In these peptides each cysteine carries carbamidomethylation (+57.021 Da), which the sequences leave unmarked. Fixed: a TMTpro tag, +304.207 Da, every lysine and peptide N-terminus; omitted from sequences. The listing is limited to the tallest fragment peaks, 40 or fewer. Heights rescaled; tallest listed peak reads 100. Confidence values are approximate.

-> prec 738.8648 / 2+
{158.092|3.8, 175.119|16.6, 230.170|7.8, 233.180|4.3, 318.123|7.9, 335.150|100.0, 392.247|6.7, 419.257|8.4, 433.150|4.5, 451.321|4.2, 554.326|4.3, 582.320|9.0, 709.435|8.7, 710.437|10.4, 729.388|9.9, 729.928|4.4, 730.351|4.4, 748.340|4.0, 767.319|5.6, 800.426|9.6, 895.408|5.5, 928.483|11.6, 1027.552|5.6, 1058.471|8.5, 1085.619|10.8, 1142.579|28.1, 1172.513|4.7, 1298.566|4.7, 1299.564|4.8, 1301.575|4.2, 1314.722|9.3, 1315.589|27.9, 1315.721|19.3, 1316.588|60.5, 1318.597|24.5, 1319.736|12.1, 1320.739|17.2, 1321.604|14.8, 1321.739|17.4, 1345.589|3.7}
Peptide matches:
#1 NYFAQVDCR	99%
Mods: only the fixed ones
Calculated monoisotopic mass: 1475.7152 Da
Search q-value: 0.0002
From protein: Anaphase-promoting complex subunit 5 (Anapc5, Q8BTZ4)
Order not fixed by the main ion series: none
Identified fragments:
  158.092 y1-NH3+
  175.119 y1+
  318.123 y2-NH3+
  335.150 y2+
  419.257 b1+
  433.150 y3-NH3+
  554.326 a2+
  582.320 b2+
  729.388 b3+
  730.351 parent-NH3++
  748.340 y6+
  800.426 b4+
  895.408 y7+
  928.483 b5+
  1027.552 b6+
  1058.471 y8+
  1142.579 b7+

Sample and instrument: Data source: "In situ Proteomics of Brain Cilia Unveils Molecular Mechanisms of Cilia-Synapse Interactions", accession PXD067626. Origin (species): Mus musculus. Experimental condition: extract: streptavidin-enriched biotinylated proteins; fraction: fraction 5. Protein cleavage by trypsin. Fragment ions were generated by HCD.